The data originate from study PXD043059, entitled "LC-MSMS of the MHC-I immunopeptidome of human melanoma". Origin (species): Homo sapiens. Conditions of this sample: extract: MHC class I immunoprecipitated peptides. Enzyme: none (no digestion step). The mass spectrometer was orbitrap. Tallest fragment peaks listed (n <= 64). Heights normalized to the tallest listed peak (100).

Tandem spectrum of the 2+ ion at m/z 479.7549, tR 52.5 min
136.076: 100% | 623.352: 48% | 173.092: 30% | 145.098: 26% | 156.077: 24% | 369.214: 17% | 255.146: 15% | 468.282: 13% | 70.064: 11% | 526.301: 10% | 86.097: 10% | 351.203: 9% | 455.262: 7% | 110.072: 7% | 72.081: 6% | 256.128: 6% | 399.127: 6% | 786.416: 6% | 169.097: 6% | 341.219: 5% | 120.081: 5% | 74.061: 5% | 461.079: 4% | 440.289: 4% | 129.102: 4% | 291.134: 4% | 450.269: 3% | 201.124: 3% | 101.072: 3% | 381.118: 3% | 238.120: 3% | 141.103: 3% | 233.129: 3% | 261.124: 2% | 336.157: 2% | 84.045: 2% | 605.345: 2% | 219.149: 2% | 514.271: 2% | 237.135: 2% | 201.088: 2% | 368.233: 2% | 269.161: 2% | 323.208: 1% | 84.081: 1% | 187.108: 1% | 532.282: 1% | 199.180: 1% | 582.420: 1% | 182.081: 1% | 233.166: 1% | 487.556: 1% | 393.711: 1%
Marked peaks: 70.064 [imm. P], 72.081 [imm. V], 74.061 [a1], 86.097 [imm. L/I], 110.072 [imm. H], 136.076 [imm. Y], 141.103 [int PA-CO], 145.098 [a2], 156.077 [y1], 169.097 [int PA], 173.092 [b2], 201.124 [int SI], 233.129 [int YP-CO], 237.135 [y2-H2O], 238.120 [int PAS-H2O], 255.146 [y2], 256.128 [int PAS], 261.124 [int YP], 336.157 [b3], 368.233 [y3], 369.214 [int PASI], 393.711 [y7²⁺], 455.262 [y4], 468.282 [int PASIV], 526.301 [y5], 605.345 [y6-H2O], 623.352 [y6], 786.416 [y7]
Assignment: TAYPASIVH
Assignment confidence: 0.99
Next best: n/a
Mods: none; Molecular formula: C44H67N11O13; Precursor error: +3.4 ppm; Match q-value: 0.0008; Organism: Homo sapiens; Precursor neutral mass: 957.495 Da